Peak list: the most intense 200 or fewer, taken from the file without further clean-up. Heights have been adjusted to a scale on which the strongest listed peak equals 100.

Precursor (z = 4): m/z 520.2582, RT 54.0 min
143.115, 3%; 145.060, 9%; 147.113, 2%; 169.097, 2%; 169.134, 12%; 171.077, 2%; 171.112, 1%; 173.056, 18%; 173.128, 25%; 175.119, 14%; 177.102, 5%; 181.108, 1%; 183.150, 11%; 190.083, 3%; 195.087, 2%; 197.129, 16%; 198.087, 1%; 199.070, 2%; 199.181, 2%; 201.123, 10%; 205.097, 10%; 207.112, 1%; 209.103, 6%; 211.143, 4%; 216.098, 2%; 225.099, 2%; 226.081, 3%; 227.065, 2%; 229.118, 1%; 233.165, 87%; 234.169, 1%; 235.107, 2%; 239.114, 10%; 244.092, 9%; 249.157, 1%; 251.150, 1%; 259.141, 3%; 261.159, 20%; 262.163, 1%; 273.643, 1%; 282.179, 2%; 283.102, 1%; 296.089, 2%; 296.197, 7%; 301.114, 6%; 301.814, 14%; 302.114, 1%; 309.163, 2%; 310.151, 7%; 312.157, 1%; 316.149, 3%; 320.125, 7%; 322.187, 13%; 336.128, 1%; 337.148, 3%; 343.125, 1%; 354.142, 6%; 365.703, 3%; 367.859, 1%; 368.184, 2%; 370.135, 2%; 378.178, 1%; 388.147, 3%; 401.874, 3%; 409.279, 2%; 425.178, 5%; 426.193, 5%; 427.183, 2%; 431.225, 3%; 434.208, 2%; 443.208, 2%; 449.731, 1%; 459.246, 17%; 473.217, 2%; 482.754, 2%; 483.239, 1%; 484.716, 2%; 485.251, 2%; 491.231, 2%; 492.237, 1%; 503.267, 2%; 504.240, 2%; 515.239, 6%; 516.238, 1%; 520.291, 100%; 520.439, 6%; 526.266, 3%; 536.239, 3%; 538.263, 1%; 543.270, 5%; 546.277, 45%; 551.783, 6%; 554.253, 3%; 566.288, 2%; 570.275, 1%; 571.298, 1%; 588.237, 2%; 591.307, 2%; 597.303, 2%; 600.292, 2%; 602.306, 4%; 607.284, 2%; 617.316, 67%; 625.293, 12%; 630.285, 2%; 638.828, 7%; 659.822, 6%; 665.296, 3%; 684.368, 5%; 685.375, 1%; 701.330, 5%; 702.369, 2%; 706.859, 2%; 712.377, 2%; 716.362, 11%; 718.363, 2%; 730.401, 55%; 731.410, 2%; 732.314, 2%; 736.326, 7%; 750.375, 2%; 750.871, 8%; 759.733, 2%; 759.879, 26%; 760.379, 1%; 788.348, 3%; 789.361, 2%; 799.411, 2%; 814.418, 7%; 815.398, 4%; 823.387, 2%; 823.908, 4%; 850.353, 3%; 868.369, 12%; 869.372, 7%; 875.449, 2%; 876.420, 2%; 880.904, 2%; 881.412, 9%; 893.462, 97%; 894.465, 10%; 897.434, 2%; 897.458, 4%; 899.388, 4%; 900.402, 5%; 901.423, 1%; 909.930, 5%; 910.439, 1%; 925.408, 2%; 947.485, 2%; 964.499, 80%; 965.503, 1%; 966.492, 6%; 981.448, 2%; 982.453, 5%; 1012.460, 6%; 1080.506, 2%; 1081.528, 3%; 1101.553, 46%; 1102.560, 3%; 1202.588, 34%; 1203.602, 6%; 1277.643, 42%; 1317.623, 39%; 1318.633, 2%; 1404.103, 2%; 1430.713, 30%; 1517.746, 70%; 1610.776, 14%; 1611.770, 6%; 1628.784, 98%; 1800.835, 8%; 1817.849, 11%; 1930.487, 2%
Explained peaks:
ion	m/z
y1 +R	175.12
y2 +F	322.19
y3 +H	459.25
y4 +S	546.28
y4^2	273.64
y5 +A	617.32
y5^2	309.16
y6 +L	730.40
y6^2	365.70
y7 +Y	893.46
y8 +A	964.50
y8^2	482.75
y9 +H	1101.55
y9^3	367.86
y11 +DT	1317.62
y12 +L	1430.71
y13 +S	1517.75
y16 +GDQ	1817.85
b2 +LF	261.16
b8	876.42
y5-NH3	600.29
y7-H2O	875.45
y8-NH3	947.49
y12-H2O^2	706.86
y13-H2O^2	750.38
y13-NH3^2	750.87
y14-NH3	1628.78
y16-NH3	1800.84
b6-H2O	630.29
a2	233.17
int(GD-CO)	145.06
int(GD)	173.06
int(SL-CO)	173.13
int(FG-CO)	177.10
int(HA-CO)	181.11
int(QS-H2O)	198.09
int(SL)	201.12
int(FG)	205.10
int(AY-CO)	207.11
int(HA)	209.10
int(QS)	216.10
int(SH)	225.10
int(LD)	229.12
int(AY)	235.11
int(TH)	239.11
int(DQ)	244.09
int(GDQ)	301.11
int(THA)	310.15
int(SLD)	316.15
int(FGD)	320.13
int(DTH-H2O)	336.13
int(DTH)	354.14
int(GDQS)	388.15
int(DTHA)	425.18
int(THAY)	473.22
int(HAYL)	485.25
a2 isotope	234.17
b2 isotope	262.16
y6 isotope	731.41
y7 isotope	894.47
y8 isotope	965.50
y9 isotope	1102.56
y11 isotope	1318.63
Best candidate: LFGDQSLDTHAYLASHFR
Certainty: 99%
Lower-ranked matches: n/a
PTMs: none | Calculated mass: 2077.0017 Da | Precursor error: +0.9 ppm | Share of listed intensity explained: 63% | Cleavages seen: 14 of 17 | Precursor neutral mass: 2077.004 Da | Peptide ends: one end was not made by the enzyme

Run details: Organism: Sordaria macrospora. The proteins were cleaved with trypsin.